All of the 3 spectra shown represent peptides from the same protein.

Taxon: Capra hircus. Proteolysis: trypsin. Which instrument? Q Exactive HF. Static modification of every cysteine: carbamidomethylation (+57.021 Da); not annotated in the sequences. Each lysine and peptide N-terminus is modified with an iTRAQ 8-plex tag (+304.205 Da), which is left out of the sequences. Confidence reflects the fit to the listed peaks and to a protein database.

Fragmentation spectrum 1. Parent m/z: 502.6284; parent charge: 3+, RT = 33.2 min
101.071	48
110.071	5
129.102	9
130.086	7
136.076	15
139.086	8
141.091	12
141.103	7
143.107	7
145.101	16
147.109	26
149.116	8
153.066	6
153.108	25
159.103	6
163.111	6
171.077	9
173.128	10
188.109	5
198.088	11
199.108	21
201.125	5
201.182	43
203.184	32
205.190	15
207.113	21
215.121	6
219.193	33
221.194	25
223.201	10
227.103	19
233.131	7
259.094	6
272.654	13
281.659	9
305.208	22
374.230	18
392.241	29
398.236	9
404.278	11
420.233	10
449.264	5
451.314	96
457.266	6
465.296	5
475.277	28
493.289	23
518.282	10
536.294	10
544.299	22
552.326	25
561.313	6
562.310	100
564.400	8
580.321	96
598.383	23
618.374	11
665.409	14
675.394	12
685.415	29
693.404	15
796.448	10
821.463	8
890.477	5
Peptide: STSIQSFK, 99%
Peak labels:
562.310: b3-H2O
580.321: b3
451.314: y1
101.071: imm. Q
392.241: b1
685.415: y3
475.277: b2-H2O
552.326: a3
493.289: b2
598.383: y2
305.208: whole tag
693.404: b4
665.409: a4
675.394: b4-H2O
796.448: y4-NH3
398.236: y4-H2O++
821.463: b5
890.477: b6-H2O
465.296: a2

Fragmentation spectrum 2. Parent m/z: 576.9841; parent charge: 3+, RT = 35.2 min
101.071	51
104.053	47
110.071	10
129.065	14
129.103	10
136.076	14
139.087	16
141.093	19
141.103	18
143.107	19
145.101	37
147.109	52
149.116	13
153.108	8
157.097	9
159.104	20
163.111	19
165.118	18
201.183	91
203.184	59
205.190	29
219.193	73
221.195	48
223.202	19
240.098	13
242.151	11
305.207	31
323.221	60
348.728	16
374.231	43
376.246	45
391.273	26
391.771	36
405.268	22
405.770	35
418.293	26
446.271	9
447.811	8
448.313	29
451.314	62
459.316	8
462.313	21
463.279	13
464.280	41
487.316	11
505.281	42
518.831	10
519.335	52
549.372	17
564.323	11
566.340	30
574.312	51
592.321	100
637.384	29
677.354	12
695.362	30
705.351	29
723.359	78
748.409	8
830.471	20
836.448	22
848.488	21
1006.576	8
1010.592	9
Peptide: AESMLQQADK, 99%
Peak labels:
592.321: b3
723.359: b4
451.314: y1
101.071: imm. Q
574.312: b3-H2O
104.053: imm. M
376.246: b1
505.281: b2
695.362: a4
566.340: y2
637.384: y3
705.351: b4-H2O
836.448: b5
677.354: y9++
564.323: a3
748.409: y4-NH3
1006.576: y6

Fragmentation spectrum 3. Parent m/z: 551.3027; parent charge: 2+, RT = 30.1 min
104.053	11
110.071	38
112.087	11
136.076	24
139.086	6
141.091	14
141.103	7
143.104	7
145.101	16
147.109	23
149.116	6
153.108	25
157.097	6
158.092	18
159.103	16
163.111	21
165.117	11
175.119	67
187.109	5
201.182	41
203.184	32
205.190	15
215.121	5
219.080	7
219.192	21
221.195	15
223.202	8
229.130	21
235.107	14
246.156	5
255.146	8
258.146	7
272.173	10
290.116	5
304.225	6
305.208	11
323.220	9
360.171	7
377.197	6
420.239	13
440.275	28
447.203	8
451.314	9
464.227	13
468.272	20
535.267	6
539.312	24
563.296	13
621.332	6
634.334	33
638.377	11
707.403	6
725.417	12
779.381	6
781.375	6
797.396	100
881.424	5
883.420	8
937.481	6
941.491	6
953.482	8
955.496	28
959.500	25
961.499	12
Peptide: YAVSMAR, 99%
Peak labels:
175.119: y1
634.334: y6
440.275: a1
136.076: imm. Y
539.312: b2
229.130: y2-NH3
468.272: b1
158.092: y1-NH3
563.296: y5
464.227: y4
725.417: b4
104.053: imm. M
112.087: imm. R-NH3
638.377: b3
447.203: y4-NH3
360.171: y3-NH3
258.146: int AVS
377.197: y3
707.403: b4-H2O
290.116: int SMA
246.156: y2

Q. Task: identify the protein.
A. Plastin-3 (PLS3, A0A452F6N4).

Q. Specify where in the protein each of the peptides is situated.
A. AESMLQQADK (346-355), STSIQSFK (547-554), YAVSMAR (597-603).

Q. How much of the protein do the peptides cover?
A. Covered: 25 of 639 residues = 4%.